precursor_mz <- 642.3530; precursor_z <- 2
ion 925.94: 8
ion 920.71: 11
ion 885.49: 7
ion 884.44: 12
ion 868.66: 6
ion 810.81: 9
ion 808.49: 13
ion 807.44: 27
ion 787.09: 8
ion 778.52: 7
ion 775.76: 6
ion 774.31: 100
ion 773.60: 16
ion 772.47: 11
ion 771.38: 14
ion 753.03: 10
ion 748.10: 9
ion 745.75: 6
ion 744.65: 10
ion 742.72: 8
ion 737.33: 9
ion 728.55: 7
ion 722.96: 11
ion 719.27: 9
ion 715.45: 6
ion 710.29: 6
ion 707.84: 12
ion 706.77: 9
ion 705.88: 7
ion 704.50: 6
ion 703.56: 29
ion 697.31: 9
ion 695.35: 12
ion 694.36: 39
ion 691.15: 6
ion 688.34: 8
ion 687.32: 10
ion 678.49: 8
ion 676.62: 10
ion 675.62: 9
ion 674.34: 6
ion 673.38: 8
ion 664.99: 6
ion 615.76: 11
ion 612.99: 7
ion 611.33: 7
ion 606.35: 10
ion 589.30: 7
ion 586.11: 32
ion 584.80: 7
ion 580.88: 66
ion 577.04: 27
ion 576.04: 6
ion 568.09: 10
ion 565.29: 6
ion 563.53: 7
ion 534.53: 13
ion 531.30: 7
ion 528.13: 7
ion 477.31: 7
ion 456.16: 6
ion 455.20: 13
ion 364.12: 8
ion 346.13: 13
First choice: DTFLIYRKDL
Estimated probability: 99%
Chemical formula: C60H94N14O17 | Mass error: -0.5 ppm | Backbone bonds with an ion: 5 of 9 | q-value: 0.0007 | Taxon: Schizosaccharomyces pombe | Observed mass: 1282.691 Da
Marked peaks:
694.36	y5
807.44	y6
346.13	b3-H2O
808.49	y6 iso1
534.53	y8(2+)
695.35	y5 iso1
920.71	y7
364.12	b3
477.31	b4
531.30	y4

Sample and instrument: This sample is of Schizosaccharomyces pombe OY26 origin. Recorded for this sample: strain: oy26; material: whole cell lysate; extract: in-gel digest with AspN. Enzyme used for proteolysis: Asp-N. Fragmentation by CID; spectra measured on LTQ Orbitrap Elite. Fragments were measured at unit resolution, so match them within 0.5 m/z.